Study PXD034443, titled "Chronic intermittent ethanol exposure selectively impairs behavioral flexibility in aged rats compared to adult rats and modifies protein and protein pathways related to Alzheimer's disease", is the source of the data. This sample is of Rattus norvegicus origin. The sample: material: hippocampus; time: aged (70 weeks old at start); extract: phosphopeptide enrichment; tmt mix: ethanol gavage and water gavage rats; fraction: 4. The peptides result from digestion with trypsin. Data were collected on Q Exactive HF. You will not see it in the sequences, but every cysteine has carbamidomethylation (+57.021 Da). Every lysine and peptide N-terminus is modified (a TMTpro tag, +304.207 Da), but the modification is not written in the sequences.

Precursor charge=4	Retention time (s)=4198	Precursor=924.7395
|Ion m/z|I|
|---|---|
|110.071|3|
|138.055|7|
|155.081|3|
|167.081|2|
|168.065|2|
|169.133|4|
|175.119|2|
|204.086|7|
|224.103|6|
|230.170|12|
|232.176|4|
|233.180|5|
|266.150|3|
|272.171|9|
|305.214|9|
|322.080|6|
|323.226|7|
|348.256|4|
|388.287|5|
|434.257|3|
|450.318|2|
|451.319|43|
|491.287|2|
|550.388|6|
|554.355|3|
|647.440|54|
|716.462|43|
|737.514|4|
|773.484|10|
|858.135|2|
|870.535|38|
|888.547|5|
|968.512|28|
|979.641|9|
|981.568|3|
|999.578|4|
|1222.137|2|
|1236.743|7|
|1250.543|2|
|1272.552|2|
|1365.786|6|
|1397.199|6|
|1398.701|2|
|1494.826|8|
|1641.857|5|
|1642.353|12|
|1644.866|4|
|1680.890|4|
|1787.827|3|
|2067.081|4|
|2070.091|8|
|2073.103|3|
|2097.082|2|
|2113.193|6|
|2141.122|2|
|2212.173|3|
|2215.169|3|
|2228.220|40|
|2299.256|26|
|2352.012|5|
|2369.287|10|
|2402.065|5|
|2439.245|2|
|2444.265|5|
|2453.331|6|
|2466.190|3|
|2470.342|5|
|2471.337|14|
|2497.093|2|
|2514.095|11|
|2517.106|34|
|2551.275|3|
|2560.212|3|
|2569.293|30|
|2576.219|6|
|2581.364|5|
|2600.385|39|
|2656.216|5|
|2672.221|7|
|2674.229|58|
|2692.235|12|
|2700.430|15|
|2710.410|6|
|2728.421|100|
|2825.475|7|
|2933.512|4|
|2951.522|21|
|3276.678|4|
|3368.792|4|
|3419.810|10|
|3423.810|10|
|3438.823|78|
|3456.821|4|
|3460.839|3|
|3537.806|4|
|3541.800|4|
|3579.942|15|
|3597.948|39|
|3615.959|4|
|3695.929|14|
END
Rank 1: KLEQEQEGEKDAATEEPGS[Phospho]PVK, 0.98
Calculated monoisotopic mass: 3694.9449 Da
Intensity explained: 41%
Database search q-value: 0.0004
Measured neutral mass: 3694.929 Da
Order taken from the database: L2-E3, Q6-A13, G18-S19
Fragment assignments: 305.214 tag ion; 322.080 int(PGS[Phospho]); 451.319 y1+; 550.388 y2+; 554.355 b4++; 647.440 y3+; 716.462 y4-H3PO4+; 737.514 b1+; 773.484 y5-H3PO4+; 870.535 y6-H3PO4+; 968.512 y6+; 979.641 b3+; 999.578 y7-H3PO4+; 1236.743 b5+; 2369.287 b13+; 2453.331 b14-NH3+; 2470.342 b14+; 2471.337 b14+ isotope; 2581.364 b15-H2O+; 2700.430 a16+; 2710.410 b16-H2O+; 2728.421 b16+; 2825.475 b17+; 2951.522 b19-H3PO4+; 3695.929 prec+